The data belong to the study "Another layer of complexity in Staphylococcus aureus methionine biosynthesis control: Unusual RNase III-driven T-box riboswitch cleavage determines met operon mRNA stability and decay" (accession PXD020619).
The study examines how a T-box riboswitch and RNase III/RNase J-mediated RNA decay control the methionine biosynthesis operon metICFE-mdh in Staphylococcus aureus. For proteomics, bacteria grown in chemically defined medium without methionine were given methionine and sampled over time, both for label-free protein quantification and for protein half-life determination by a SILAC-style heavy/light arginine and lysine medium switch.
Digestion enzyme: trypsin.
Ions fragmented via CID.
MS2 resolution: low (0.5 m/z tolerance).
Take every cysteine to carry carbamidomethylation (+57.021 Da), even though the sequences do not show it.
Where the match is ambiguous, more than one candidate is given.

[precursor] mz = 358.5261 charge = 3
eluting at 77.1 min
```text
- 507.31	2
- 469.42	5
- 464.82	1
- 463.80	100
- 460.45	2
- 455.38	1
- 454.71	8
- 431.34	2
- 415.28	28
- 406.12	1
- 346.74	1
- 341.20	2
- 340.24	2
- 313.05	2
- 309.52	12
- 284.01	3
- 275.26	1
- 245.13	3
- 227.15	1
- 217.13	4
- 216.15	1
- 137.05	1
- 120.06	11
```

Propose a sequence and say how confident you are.
  FPFDK[Label:13C(6)15N(2)]FEK[Label:13C(6)15N(2)] (0.99)

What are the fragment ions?
y7++ (463.80); y6++ (415.28); y7+++ (309.52); Imm-F (120.06); y7-H2O++ (454.71); a2 (217.13); b2 (245.13); b4 (507.31); y3 (431.34)